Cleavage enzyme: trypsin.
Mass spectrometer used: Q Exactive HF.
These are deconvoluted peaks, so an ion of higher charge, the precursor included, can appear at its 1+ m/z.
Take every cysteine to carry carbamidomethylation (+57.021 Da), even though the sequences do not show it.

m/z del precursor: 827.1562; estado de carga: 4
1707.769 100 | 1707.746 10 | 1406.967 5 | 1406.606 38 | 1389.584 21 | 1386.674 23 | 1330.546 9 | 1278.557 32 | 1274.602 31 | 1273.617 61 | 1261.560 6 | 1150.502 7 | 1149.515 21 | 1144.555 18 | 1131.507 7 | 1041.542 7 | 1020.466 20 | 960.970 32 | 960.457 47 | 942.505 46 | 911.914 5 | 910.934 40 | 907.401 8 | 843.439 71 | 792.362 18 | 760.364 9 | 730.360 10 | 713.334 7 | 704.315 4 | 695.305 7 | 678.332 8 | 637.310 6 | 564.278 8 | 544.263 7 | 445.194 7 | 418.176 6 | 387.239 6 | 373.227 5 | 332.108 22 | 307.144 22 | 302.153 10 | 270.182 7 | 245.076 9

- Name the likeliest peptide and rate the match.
  KIMDQGGLVSDEIVIGMIQEELDNNKECK (confidence 99%)

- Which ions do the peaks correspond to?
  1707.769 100 y14 | 1707.746 10 ? | 1406.967 5 ? | 1406.606 38 y11 | 1389.584 21 y11-NH3 | 1386.674 23 b13 | 1330.546 9 ? | 1278.557 32 y10 | 1274.602 31 ? | 1273.617 61 b12 | 1261.560 6 y10-NH3 | 1150.502 7 ? | 1149.515 21 y9 | 1144.555 18 b11 | 1131.507 7 y9-H2O | 1041.542 7 ? | 1020.466 20 y8 | 960.970 32 ? | 960.457 47 y16^2 | 942.505 46 b9 | 911.914 5 ? | 910.934 40 y15^2 | 907.401 8 y7 | 843.439 71 b8 | 792.362 18 y6 | 760.364 9 y12^2 | 730.360 10 b7 | 713.334 7 b7-NH3 | 704.315 4 ? | 695.305 7 y11-NH3^2 | 678.332 8 y5 | 637.310 6 b12^2 | 564.278 8 y4 | 544.263 7 ? | 445.194 7 y7-H2O^2 | 418.176 6 y3-H2O | 387.239 6 ? | 373.227 5 b3 | 332.108 22 SDE internal | 307.144 22 y2 | 302.153 10 IGM internal | 270.182 7 GLV internal | 245.076 9 DE internal

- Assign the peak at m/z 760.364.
  Peak m/z 760.364 -> y12^2: the last 12 residues (IQEELDNNKECK), charge 2+.

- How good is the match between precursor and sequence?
  The calculated m/z is 827.1570, so the error is -1.0 ppm.

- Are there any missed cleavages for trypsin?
  2, on the C-terminal side of K1 and K26.

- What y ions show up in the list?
  y2, y4, y5, y6, y7, y8, y9, y10, y11, y12, y14, y15 and y16.